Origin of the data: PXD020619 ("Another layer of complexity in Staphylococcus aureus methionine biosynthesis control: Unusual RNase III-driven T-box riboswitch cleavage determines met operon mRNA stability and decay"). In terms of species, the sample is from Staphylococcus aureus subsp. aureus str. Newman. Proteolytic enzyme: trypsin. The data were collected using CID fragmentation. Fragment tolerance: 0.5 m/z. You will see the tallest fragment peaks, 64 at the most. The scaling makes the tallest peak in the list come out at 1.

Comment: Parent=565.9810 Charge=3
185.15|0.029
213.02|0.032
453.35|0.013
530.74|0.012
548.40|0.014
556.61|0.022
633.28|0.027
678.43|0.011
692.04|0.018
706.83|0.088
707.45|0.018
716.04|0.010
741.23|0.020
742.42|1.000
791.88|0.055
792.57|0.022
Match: IVAFDINDDK(+8)LAFAK(+8), probable, 90%
Modifications: a heavy SILAC label on K10 and a heavy SILAC label on K15
Elemental formula: C66[13C]12H122N14[15N]4O23
Calculated monoisotopic mass: 1694.9214 Da
Error: -0.1 ppm
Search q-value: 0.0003
Protein match: Alcohol dehydrogenase (adh, Q99W07)
Residues: 189-203
Organism: Staphylococcus aureus
Precursor neutral mass: 1694.921 Da
Stretches of unproven order: D5-K15
Fragment assignments: 185.15 -> a2, 213.02 -> b2, 633.28 -> y11^2, 706.83 -> y12^2, 742.42 -> y13^2, 791.88 -> y14^2